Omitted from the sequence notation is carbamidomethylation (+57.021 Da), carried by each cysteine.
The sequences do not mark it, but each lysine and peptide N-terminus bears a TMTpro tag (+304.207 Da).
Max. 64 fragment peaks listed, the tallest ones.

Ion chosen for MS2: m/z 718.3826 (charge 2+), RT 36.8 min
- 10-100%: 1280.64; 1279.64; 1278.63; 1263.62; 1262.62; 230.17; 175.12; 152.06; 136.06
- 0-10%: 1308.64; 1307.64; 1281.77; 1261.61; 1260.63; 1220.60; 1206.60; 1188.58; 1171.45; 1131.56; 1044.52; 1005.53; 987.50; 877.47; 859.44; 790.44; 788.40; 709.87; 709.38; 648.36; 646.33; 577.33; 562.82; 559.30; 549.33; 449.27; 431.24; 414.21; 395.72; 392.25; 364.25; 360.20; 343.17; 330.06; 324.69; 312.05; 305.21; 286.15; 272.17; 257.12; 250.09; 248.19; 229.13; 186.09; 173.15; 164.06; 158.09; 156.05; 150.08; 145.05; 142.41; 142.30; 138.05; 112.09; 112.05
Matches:
1) SGQAAASQAGGAR - very strong
Theoretical neutral mass: 1434.7500 Da
Matched intensity: 24%
Cleavages seen: 9 of 12
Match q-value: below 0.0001
Source protein: Chondroitin sulfate synthase 1 (CHSY1, Q86X52)
Measured neutral mass: 1434.751 Da
Residues whose order the peaks leave open: G10-A12
Labelled peaks:
112.09: imm R-NH3
158.09: y1-NH3
175.12: y1
186.09: internal AGG
229.13: y2-NH3
257.12: internal GQA
286.15: y3-NH3
305.21: intact tag
343.17: y4-NH3
360.20: y4
364.25: a1
392.25: b1
414.21: y5-NH3
431.24: y5
449.27: b2
549.33: a3
559.30: y6
577.33: b3
646.33: y7
648.36: b4
709.38: precursor-H2O++
709.87: precursor-NH3++
788.40: y9
790.44: b6
859.44: y10
877.47: b7
987.50: y11
1005.53: b8
1044.52: y12

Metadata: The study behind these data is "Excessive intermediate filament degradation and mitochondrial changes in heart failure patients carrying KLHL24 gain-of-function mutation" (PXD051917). Organism(s): Homo sapiens. The proteins had been digested by trypsin. Spectra were acquired by HCD fragmentation; the instrument was Orbitrap Exploris 480.